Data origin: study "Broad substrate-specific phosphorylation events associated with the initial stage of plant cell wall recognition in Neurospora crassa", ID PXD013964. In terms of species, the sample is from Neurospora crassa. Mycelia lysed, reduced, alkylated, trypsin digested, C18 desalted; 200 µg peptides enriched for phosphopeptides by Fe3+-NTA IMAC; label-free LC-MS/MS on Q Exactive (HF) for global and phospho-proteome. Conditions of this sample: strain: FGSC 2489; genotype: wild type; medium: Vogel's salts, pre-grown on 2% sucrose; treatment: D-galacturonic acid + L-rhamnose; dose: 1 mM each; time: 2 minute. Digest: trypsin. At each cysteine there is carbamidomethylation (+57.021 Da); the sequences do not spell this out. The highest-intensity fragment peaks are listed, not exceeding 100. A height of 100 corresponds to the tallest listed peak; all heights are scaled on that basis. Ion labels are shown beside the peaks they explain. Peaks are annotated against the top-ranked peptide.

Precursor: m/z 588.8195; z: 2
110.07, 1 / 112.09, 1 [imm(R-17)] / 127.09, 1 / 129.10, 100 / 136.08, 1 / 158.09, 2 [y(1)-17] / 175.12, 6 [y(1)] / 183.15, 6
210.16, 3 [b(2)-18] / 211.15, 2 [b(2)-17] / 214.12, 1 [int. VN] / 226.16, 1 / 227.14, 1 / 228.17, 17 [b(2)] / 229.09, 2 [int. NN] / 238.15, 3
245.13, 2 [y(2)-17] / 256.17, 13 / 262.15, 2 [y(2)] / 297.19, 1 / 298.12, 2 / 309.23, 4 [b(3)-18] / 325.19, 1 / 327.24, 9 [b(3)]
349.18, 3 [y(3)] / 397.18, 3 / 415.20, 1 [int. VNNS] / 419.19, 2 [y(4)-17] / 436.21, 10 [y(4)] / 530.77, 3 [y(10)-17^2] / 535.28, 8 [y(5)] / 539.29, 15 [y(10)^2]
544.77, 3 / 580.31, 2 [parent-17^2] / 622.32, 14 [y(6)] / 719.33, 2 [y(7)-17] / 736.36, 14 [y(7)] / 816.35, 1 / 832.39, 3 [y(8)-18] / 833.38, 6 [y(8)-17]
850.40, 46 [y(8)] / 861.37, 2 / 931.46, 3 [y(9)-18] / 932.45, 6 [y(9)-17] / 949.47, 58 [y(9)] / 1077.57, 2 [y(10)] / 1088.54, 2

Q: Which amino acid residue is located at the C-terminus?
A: The residue is arginine (R).

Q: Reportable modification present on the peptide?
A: No, none.

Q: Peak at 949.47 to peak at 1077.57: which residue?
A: A gap of 128.10 fits lysine (K), residue mass 128.09.

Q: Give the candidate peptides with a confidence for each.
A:
1) VKVNNSVSSSR (99%)